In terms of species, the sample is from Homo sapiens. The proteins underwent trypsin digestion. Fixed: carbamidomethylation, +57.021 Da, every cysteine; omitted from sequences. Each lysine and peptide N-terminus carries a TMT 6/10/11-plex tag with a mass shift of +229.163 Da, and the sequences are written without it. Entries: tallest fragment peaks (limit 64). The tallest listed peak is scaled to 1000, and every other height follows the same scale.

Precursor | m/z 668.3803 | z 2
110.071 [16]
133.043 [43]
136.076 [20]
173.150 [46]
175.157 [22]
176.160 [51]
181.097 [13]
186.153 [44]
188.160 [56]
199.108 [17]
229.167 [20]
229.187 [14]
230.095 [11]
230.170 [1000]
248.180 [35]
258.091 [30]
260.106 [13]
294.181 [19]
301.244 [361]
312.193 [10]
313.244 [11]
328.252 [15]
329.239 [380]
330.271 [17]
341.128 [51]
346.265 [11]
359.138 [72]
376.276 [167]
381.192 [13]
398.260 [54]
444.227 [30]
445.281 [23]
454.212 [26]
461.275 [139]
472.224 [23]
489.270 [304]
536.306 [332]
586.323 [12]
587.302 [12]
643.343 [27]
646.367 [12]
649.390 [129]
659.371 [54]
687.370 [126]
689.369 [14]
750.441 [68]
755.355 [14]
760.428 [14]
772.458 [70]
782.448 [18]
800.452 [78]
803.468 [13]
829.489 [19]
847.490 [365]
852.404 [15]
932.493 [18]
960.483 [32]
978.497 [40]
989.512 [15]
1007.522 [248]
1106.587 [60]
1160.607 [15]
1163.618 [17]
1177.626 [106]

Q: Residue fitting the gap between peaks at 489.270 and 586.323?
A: The gap equals 97.053 and corresponds to proline (P), which has a residue mass of 97.053.

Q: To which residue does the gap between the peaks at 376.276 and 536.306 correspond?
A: The distance between the peaks is 160.030, which fits the residue mass of cysteine (C) with carbamidomethylation, 160.031.

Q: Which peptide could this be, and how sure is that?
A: VCPTICK, 0.99

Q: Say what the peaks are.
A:
  376.28 y1 +K
  536.31 y2 +C
  649.39 y3 +I
  750.44 y4 +T
  847.49 y5 +P
  1007.52 y6 +C
  329.24 b1 +V
  489.27 b2 +C
  586.32 b3 +P
  687.37 b4 +T
  800.45 b5 +I
  960.48 b6 +C
  989.51 y6-H2O
  782.45 b5-H2O
  301.24 a1
  461.28 a2
  772.46 a5
  932.49 a6
  659.37 precursor-H2O^2+
  181.10 int PT-H2O
  199.11 int PT
  230.10 int CP-CO
  258.09 int CP
  294.18 int PTI-H2O
  312.19 int PTI
  341.13 int CPT-H2O
  359.14 int CPT
  472.22 int CPTI
  133.04 immonium C(cam)
  230.17 cleaved tag

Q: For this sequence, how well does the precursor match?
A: Calculated m/z: 668.3801; error: +0.3 ppm.